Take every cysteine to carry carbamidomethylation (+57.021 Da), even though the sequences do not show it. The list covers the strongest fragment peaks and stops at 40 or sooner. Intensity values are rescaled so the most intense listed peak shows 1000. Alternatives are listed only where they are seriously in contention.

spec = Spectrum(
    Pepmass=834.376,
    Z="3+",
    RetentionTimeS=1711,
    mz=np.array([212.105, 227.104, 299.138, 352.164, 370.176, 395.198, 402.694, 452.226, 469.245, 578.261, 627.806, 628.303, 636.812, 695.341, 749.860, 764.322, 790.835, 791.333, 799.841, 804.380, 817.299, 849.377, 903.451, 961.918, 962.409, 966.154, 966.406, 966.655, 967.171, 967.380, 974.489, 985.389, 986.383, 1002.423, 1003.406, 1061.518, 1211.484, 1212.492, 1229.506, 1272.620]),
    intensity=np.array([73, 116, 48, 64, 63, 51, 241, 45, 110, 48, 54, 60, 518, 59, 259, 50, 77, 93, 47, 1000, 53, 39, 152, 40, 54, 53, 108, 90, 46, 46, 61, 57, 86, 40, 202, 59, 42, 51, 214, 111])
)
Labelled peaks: 212.105 = internal PN, 227.104 = internal PE, 299.138 = internal PNS, 370.176 = internal PNSA, 395.198 = internal PAPE, 402.694 = y8++, 452.226 = y9++, 469.245 = internal PNSAV, 627.806 = y13-H2O++, 628.303 = y13-NH3++, 636.812 = y13++, 749.860 = y15++, 804.380 = y8, 817.299 = b8-H2O, 903.451 = y9, 974.489 = y10, 985.389 = b10-H2O, 986.383 = b10-NH3, 1003.406 = b10, 1061.518 = y11, 1211.484 = b12-H2O, 1212.492 = b12-H2O iso1, 1229.506 = b12, 1272.620 = y13
Top candidate: QENSSN[+0.9840]SSPAPEPNSAVPSDGTEAK
Confidence: low
Alternative assignments: QEN[+0.9840]SSNSSPAPEPNSAVPSDGTEAK (very low); Q[+0.9840]ENSSNSSPAPEPNSAVPSDGTEAK (very low)
Source protein: B-cell CLL/lymphoma 7 protein family member A (BCL7A, Q4VC05) | Species: Homo sapiens

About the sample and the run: The sample derives from Homo sapiens. Digestion: trypsin. Fragmentation technique: HCD.